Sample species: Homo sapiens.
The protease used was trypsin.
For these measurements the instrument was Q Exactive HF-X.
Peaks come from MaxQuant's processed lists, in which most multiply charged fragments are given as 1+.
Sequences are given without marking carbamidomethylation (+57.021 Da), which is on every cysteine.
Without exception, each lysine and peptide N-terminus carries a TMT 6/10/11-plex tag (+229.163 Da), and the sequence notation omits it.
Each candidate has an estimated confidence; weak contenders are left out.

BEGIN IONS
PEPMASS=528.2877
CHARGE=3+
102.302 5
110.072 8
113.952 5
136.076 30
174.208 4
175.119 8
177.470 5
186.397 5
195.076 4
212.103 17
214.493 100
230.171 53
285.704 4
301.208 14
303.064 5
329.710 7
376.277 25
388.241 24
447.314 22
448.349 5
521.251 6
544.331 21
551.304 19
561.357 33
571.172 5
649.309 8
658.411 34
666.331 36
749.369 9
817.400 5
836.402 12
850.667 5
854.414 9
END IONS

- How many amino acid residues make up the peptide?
  Its length is 11 residues.

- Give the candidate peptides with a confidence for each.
  ASYDTSAPNAK
How sure: 0.99

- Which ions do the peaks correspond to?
  376.277: y1; 447.314: y2; 561.357: y3; 658.411: y4; 329.710: y4++; 301.208: b1; 388.241: b2; 551.304: b3; 666.331: b4; 854.414: b6; 544.331: y3-NH3; 749.369: b5-H2O; 836.402: b6-H2O; 212.103: int PN; 136.076: imm(Y); 230.171: tag ion